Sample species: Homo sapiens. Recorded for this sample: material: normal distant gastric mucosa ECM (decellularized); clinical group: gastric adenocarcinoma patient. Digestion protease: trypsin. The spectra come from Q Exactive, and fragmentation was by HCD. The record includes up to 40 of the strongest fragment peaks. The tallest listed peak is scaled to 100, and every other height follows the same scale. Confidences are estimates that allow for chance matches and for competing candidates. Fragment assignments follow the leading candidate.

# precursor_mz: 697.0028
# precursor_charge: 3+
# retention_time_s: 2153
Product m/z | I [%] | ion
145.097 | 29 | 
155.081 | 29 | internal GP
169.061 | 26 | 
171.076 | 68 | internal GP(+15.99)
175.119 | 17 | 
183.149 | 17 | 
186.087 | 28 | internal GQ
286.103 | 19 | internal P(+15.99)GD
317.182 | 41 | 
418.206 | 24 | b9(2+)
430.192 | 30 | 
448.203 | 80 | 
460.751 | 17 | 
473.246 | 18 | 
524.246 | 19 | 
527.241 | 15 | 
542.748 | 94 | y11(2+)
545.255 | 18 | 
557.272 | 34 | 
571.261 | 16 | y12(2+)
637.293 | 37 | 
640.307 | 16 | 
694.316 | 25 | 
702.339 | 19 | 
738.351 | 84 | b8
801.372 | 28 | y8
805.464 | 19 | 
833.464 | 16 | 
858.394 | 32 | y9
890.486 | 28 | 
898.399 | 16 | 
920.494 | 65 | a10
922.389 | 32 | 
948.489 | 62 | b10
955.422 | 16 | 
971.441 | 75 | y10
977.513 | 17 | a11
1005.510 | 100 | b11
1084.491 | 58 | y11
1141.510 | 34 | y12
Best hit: DGPRGPTGPIGP(+15.99)P(+15.99)GP(+15.99)AGQP(+15.99)GDK (confidence 40%)
Neutral mass: 2087.987 Da